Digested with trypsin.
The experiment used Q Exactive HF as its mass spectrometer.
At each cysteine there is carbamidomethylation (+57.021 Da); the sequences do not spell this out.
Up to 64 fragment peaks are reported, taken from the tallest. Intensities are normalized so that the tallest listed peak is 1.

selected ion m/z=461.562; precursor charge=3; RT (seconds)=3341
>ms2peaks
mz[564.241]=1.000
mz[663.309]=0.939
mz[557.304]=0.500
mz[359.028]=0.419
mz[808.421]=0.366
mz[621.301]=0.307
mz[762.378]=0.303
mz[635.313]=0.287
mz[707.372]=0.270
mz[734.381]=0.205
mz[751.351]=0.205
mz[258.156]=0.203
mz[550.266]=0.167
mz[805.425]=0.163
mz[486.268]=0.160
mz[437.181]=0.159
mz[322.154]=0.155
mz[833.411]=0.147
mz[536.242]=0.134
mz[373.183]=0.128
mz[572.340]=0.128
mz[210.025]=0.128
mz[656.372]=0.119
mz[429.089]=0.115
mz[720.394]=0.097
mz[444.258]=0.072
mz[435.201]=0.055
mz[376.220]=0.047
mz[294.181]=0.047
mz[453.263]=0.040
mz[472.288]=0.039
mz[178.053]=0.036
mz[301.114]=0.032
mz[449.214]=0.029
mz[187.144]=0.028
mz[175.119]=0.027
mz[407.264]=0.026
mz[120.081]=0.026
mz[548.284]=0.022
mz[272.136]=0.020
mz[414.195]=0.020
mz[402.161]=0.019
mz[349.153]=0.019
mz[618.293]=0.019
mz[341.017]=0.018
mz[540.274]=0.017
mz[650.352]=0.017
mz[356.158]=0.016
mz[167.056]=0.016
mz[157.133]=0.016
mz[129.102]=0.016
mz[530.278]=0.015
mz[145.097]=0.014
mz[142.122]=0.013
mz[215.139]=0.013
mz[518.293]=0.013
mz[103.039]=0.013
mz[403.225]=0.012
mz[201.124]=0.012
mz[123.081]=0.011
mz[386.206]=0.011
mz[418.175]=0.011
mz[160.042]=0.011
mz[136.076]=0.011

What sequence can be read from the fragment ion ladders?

From precursor m/z 461.562 and charge 3+, the neutral mass comes to 1381.664 Da.

Beginning at water plus a proton (19.018), read the y ions from the C-terminus:
y1 175.119: +156.101 = R
y2 322.154: +147.035 = M(+15.99)
y3 437.181: +115.027 = D
y4 550.266: +113.085 = L/I
y5 621.301: +71.035 = A
Final y -> MH+: 761.37 = a gap, left open

b series, read from the N-terminus, starting from a proton (1.007):
b2 272.136: +271.129 = possibly D + R
b3 435.201: +163.065 = Y
b4 564.241: +129.040 = E
b5 663.309: +99.068 = V
b6 762.378: +99.069 = V
b7 833.411: +71.033 = A

Reading, N- to C-terminus: {271.129}YEVVALDM(ox)R (unresolved stretches are given as masses). Any L could be I.

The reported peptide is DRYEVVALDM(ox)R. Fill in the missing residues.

271.129 Da is DR, whose residues add up to 271.128.
Whole peptide: calculated 1381.666 Da, measured 1381.664.

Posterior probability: 0.99
Peaks accounted for: 564.241 = b4, 663.309 = b5, 557.304 = y5-CH4SO, 621.301 = y5, 762.378 = b6, 635.313 = a5, 734.381 = a6, 258.156 = y2-CH4SO, 550.266 = y4, 805.425 = a7, 486.268 = y4-CH4SO, 437.181 = y3, 322.154 = y2, 833.411 = b7, 536.242 = a4, 373.183 = b6-NH3++, 656.372 = y6-CH4SO, 435.201 = b3, 449.214 = RYE internal, 175.119 = y1, 548.284 = RYEV internal, 272.136 = b2, 418.175 = b3-NH3, 136.076 = imm. Y